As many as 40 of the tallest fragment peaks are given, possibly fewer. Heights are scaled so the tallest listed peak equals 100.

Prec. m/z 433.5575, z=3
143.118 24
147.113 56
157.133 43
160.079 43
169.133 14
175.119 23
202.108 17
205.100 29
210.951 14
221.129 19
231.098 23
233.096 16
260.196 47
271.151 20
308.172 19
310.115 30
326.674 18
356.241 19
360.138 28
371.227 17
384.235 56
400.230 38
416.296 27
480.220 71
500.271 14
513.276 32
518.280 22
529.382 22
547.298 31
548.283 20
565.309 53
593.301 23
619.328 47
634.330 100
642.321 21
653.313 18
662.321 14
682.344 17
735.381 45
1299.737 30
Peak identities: y1 = 147.113; y2 = 260.196; y4 = 518.280; y5 = 619.328; b3 = 308.172; b5 = 480.220; b6 = 593.301; y3-H2O = 371.227; y4-H2O = 500.271; b7-H2O = 662.321; a2 = 143.118; a6 = 565.309; int HGD = 310.115; int TEE = 360.138
Call: GLHGDISTEEIK, firm, 99%
Modified residues: none | Calculated monoisotopic mass: 1297.6514 Da | Matched intensity: 38% | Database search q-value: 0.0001 | Protein: RRM domain-containing protein (melo-1, Q9U202) | Residues: 56-67 | Organism: Caenorhabditis elegans | Neutral mass: 1297.651 Da

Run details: The sample was obtained from Caenorhabditis elegans. The sample: material: whole worm lysate, RNA bait pulldown; time: gravid adult; medium: NGM plates with E. coli HB101. The enzyme used for digestion was trypsin. For these measurements the instrument was Q Exactive. Where isotope peaks gave a fragment's charge, it was converted to its singly charged m/z.